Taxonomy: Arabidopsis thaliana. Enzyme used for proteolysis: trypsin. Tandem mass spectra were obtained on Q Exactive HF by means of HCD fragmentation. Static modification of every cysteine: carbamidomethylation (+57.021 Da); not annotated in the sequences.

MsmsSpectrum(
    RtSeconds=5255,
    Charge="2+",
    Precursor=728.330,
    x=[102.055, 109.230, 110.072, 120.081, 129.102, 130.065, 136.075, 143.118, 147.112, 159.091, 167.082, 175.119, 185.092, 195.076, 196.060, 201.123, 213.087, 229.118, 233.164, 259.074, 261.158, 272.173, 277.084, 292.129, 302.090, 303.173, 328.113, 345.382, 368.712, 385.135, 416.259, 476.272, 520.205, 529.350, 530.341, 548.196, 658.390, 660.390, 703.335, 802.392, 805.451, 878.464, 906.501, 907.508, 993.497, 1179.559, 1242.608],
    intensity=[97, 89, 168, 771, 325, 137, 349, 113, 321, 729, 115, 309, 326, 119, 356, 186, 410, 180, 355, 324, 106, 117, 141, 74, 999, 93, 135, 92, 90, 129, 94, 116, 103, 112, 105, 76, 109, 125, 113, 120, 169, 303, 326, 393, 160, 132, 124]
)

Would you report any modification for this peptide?
Yes, namely oxidation on M2.

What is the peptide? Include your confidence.
EM[+15.9949]WDSMALDTLK 99%

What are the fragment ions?
| m/z | ion |
|---|---|
| 147.112 | y1 |
| 476.272 | y4 |
| 660.390 | y6 |
| 878.464 | y8 |
| 993.497 | y9 |
| 1179.559 | y10 |
| 277.084 | b2 |
| 129.102 | y1-H2O |
| 259.074 | b2-H2O |
| 102.055 | a1 |
| 159.091 | W immonium |
Probable co-eluting peptide: DPDGYTFELIQR, 2+, precursor 727.35. Ions: y1 175.119, b2 213.087, b3 328.113, b4 385.135, y3 416.259, b5 548.196, y5 658.390, y6 805.451, y7 906.501